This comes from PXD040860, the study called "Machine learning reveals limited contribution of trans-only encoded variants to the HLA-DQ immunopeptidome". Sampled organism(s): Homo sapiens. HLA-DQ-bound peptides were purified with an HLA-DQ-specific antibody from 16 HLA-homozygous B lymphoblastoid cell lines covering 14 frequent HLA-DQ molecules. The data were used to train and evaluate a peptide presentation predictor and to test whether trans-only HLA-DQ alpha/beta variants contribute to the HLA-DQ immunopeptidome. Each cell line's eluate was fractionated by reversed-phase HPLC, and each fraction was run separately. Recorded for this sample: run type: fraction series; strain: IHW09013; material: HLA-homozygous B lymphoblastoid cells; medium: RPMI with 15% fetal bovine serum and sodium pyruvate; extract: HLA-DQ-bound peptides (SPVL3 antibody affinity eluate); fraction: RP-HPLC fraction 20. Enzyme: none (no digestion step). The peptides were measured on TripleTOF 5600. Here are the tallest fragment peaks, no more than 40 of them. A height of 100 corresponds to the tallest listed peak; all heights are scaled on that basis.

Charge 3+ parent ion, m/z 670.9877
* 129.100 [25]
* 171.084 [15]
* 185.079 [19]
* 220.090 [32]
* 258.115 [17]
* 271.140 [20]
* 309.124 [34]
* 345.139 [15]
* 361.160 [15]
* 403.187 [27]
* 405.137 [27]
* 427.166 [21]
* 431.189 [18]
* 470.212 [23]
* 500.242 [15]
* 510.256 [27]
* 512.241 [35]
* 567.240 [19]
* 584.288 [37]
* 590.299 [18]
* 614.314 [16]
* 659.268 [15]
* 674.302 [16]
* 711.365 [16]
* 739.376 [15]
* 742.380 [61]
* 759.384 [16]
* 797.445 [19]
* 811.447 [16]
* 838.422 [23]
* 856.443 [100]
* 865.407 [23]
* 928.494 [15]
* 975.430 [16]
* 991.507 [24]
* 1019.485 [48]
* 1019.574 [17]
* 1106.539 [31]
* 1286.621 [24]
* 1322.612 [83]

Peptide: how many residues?
The peptide is 18 residues long.

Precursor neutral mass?
M = (m/z − 1.00728) × 3 = 2009.941 Da.

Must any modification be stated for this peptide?
Yes; acetylation on the N-terminus.

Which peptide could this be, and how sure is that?
(ac)-SSQIRQNYSTDVEAAVNS
ID confidence: 0.99

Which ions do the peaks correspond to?
y2 = 220.090; b3 = 345.139; int. STDV = 403.187; b8 2+ = 510.256; y6 = 590.299; b5 = 614.314; b6 = 742.380; b7-H2O = 838.422; b7 = 856.443; y10-NH3 = 975.430; a8 = 991.507; b8 = 1019.485; b9 = 1106.539; b11 = 1322.612

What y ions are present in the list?
y2 and y6.

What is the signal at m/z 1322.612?
The signal at m/z 1322.612 is annotated b11: the first 11 residues (SSQIRQNYSTD), charge 1+.

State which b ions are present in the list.
b3, b5, b6, b7, b8, b9 and b11.